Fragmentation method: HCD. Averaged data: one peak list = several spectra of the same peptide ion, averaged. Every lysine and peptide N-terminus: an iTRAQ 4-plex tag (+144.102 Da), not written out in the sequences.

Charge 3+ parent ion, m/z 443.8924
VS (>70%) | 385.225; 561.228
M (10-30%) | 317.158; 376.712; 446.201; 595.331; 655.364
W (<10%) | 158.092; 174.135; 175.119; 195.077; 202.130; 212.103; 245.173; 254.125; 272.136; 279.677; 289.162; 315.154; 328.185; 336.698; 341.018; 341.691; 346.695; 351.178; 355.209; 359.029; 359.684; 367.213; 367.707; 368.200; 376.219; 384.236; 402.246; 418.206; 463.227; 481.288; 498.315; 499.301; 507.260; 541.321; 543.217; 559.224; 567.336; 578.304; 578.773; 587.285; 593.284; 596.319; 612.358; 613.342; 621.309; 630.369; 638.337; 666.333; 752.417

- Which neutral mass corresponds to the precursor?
  Multiplying (m/z − 1.00728) by 3 gives a neutral mass of 1328.655 Da.

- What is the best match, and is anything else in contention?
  {"GDEDPNRLNR": "very high, 99%"}

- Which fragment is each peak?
  175.12  y1
289.16  y2
402.25  y3
279.68  y4++
336.70  y5++
385.23  y6++
507.26  y8++
202.13  b1
317.16  b2
446.20  b3
561.23  b4
158.09  y1-NH3
272.14  y2-NH3
384.24  y3-H2O
541.32  y4-NH3
655.36  y5-NH3
328.19  y5-NH3++
752.42  y6-NH3
376.71  y6-NH3++
543.22  b4-H2O
174.14  a1
418.21  a3
212.10  internal PN
368.20  internal PNR
481.29  internal PNRL
595.33  internal PNRLN

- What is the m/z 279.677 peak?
  What appears at m/z 279.677 is y4++, namely the last 4 residues (RLNR), charge 2+.

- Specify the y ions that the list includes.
  y1, y2, y3, y4, y5, y6 and y8.

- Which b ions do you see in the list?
  b1, b2, b3 and b4.